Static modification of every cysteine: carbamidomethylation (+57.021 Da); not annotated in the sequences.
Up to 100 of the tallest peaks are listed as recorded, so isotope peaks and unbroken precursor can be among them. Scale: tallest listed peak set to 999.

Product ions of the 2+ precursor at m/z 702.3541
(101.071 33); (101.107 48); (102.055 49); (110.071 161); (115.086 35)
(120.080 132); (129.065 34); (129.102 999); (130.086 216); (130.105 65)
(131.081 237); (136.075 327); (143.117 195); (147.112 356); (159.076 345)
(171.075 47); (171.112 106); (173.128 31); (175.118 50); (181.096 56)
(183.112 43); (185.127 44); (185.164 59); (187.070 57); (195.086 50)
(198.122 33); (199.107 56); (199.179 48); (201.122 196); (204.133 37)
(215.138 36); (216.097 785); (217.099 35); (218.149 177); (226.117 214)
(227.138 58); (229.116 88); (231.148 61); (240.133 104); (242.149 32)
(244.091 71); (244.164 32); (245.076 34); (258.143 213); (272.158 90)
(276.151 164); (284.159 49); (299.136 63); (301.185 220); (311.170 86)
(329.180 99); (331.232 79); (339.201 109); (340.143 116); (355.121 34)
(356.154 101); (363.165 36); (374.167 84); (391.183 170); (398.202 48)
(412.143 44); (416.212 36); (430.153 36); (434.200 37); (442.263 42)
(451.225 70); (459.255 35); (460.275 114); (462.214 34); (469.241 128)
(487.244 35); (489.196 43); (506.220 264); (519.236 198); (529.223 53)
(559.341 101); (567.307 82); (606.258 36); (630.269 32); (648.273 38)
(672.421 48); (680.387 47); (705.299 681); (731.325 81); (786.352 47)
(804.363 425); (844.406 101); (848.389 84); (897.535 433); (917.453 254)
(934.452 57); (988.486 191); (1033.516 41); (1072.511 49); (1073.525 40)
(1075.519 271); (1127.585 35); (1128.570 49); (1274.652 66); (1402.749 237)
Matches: {"SAGLSALVGEGADEK": "99%"}
Mods: none; Calculated monoisotopic mass: 1402.6940 Da; Matched intensity: 61%; Cleavages seen: 13 of 14; Order not fixed by the main ion series: S1-A2
Interpreted peaks:
101.07: int(AG-CO)
101.11: K immonium
102.06: E immonium
129.07: int(AG)
129.10: y1-H2O
130.09: y1-NH3
130.11: y1-H2O M+1
131.08: a2
143.12: int(GL-CO)
147.11: y1
159.08: b2
171.11: int(GL)
173.13: int(LS-CO)
183.11: int(LS-H2O)
185.13: int(AL)
187.07: int(GE)
201.12: int(LS)
216.10: b3
217.10: b3 M+1
242.15: int(AGL)
244.09: int(GEG)
245.08: int(DE)
258.14: y2-H2O
272.16: int(LSA)
276.15: y2
301.19: a4
311.17: b4-H2O
329.18: b4
391.18: y3
398.20: b5-H2O
416.21: b5
459.26: a6
462.21: y4
469.24: b6-H2O
487.24: b6
519.24: y5
630.27: y6-H2O
648.27: y6
705.30: y7
786.35: y8-H2O
804.36: y8
917.45: y9
988.49: y10
1075.52: y11

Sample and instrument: Proteins were cut into peptides with trypsin. Instrument for these spectra: Q Exactive. Peaks come from MaxQuant's processed lists, in which most multiply charged fragments are given as 1+.